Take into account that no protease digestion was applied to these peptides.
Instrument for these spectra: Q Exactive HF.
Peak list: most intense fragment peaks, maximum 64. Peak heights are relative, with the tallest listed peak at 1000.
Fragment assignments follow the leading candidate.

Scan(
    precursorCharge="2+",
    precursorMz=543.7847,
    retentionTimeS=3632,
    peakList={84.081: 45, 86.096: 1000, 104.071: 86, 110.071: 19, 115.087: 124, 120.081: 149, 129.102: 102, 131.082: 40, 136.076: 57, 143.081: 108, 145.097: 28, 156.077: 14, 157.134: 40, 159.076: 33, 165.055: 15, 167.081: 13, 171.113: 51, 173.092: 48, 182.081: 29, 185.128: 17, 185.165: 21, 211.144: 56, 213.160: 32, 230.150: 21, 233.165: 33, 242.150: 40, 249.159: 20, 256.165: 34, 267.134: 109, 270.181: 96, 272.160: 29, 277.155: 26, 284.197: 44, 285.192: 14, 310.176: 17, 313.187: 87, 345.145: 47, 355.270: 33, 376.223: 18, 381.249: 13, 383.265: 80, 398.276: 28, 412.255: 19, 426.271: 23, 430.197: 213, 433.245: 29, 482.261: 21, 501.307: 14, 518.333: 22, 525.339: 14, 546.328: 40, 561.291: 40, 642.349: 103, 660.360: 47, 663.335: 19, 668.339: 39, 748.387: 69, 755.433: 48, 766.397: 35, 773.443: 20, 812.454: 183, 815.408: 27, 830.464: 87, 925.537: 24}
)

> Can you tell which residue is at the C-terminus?
Y, tyrosine.

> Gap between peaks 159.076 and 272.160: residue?
The interval measures 113.084 and matches leucine or isoleucine (L/I), residue mass 113.084.

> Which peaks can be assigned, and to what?
86.10 imm. L/I, 120.08 imm. F, 136.08 imm. Y, 84.08 imm. K-NH3, 131.08 a2, 668.34 y5, 159.08 b2, 182.08 y1, 272.16 b3, 815.41 y6, 482.26 y4, 310.18 y2

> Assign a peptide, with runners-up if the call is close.
1) SAIFWATKY (almost certain)

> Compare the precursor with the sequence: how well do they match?
Using the theoretical m/z of 543.7846, one obtains an error of +0.2 ppm.

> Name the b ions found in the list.
b2 and b3.